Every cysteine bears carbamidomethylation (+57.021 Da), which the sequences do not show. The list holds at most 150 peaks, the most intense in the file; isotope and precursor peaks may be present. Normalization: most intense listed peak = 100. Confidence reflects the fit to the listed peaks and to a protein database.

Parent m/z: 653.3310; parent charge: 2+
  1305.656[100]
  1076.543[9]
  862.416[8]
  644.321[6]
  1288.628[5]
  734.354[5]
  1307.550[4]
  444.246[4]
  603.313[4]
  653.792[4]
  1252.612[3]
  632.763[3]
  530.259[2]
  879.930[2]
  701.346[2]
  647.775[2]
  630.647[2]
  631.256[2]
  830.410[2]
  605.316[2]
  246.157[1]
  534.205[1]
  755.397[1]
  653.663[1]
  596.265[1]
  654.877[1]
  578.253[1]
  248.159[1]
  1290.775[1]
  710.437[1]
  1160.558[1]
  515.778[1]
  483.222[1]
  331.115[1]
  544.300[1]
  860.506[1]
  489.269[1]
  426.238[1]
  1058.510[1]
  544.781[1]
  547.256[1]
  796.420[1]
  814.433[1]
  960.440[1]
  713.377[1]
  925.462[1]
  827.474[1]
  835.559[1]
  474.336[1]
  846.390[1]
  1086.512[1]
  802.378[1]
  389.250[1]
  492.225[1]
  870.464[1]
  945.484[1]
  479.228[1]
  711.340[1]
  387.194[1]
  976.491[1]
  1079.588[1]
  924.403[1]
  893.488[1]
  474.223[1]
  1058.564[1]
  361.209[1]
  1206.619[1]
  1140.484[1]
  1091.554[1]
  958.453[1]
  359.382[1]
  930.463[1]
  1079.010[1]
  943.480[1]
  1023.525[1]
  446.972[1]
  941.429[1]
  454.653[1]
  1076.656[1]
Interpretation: TQK[hydroxyisobutyryl]QELEDTK (prob. 90%)
Cleavages seen: 7 of 9
Protein match: Rho GTPase-activating protein 45 (Arhgap45, Q3TBD2)
Species: Mus musculus
Precursor neutral mass: 1304.647 Da
Residues whose order the peaks leave open: T1-Q2, T9-K10
Fragment assignments: precursor at 1305.66; y8 at 1076.54; y7 at 862.42; precursor-H2O++ at 644.32; y6 at 734.35; b3 at 444.25; y8-NH3++ at 530.26; b5 at 701.35; y5 at 605.32; y2 at 248.16; b3-H2O at 426.24; b8 at 1058.51; b6-H2O at 796.42; b6 at 814.43; b7-H2O at 925.46; y4 at 492.23; y4-H2O at 474.22; b7 at 943.48

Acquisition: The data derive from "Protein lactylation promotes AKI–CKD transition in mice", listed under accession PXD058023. organism=Mus musculus. Experimental condition: material: kidney. Protease used: trypsin. MS used: timsTOF Pro. Multiply charged fragments may be listed at their singly charged m/z, since the data were charge-deconvoluted.